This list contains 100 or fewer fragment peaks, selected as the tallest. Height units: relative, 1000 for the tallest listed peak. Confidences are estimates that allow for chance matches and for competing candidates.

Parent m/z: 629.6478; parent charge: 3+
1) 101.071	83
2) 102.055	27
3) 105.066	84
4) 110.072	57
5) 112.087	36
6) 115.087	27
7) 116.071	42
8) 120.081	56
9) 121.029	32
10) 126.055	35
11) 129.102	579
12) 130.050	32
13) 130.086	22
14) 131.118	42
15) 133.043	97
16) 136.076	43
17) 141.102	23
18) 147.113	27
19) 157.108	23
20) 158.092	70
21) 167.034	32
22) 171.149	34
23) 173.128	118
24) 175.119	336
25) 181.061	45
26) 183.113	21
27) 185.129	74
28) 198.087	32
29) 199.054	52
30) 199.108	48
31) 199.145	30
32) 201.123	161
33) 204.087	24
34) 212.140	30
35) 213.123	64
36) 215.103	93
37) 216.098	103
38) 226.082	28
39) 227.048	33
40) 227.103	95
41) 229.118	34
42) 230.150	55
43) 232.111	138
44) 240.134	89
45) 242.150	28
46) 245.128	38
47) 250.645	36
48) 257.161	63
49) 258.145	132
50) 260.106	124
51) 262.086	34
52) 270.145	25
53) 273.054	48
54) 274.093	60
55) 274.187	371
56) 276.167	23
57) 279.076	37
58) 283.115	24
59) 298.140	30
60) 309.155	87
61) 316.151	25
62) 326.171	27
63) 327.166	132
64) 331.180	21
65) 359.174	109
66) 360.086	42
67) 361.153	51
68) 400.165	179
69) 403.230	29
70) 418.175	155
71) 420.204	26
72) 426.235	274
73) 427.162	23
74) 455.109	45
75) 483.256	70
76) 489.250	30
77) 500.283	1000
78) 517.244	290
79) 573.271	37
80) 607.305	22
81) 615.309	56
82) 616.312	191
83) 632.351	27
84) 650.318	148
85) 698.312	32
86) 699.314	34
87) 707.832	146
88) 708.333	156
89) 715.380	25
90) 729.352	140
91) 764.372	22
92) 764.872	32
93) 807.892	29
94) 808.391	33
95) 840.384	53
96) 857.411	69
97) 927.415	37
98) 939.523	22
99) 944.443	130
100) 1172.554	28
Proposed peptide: [Carbamidomethyl]-VTC[Carbamidomethyl]VVVDISQNDPEVR - likely
Neutral mass: 1885.922 Da
Identified fragments:
101.071,immonium Q
102.055,immonium E
112.087,immonium R-17
129.102,a1
133.043,immonium C(cam)
157.108,y1-18
158.092,y1-17
171.149,int VV-28
173.128,int IS-28
175.119,y1
183.113,int IS-18
198.087,int SQ-18
199.108,int PE-28
199.145,int VV
201.123,int IS
215.103,int VD
216.098,int SQ
227.103,int PE
229.118,int DI
230.150,a2
232.111,int C[Carbamidomethyl]V-28
240.134,b2-18
250.645,y4(2+)
257.161,y2-17
258.145,b2
260.106,int C[Carbamidomethyl]V
262.086,int TC[Carbamidomethyl]
274.187,y2
298.140,int DIS-18
316.151,int DIS
326.171,int PEV
359.174,int C[Carbamidomethyl]VV
361.153,int TC[Carbamidomethyl]V
400.165,b3-18
403.230,y3
418.175,b3
420.204,y7-18(2+)
483.256,y4-17
489.250,a4
500.283,y4
517.244,b4
615.309,y5
616.312,b5
715.380,b6
729.352,y6
840.384,y7-17
857.411,y7
927.415,y8-17
944.443,y8
1172.554,y10

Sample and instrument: The biological source of the sample is Rattus norvegicus. Sample conditions: method: nanoLC-MS/MS, data-dependent acquisition, label-free. Digestion was done with trypsin.